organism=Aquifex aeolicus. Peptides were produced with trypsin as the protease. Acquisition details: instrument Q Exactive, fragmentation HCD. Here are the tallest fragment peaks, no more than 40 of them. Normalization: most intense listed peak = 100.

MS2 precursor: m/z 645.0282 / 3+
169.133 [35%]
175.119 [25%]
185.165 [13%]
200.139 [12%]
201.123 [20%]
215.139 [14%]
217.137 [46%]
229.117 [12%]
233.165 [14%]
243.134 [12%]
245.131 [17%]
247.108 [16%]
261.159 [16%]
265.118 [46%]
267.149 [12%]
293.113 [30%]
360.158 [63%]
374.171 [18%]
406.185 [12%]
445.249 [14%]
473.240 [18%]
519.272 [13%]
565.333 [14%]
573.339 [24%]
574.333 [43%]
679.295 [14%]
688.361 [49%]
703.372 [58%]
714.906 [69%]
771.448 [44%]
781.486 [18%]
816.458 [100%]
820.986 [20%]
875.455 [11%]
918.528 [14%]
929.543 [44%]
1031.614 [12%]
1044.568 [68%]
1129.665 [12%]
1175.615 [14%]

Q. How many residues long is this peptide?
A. 17 residues long.

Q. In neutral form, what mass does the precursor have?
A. First m/z − 1.00728, then × 3: 1932.063 Da.

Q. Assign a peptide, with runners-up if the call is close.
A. EYVLGLETVIKN(deam)GEVIR
Reliability: 98%

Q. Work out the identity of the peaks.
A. 816.458 y7; 714.906 y13++; 688.361 y6; 265.118 a2; 771.448 y14++; 929.543 y8; 293.113 b2; 175.119 y1; 573.339 y5; 201.123 int TV; 820.986 y15++; 374.171 b3-H2O; 565.333 y10++; 215.139 int LE-CO; 243.134 int LE; 229.117 int EV; 1129.665 y10

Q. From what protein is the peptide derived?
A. D-lactate dehydrogenase (dld1, O67645), residues 185 to 201.

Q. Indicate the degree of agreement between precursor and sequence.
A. Theory gives m/z 645.0262; the error is then +3.1 ppm.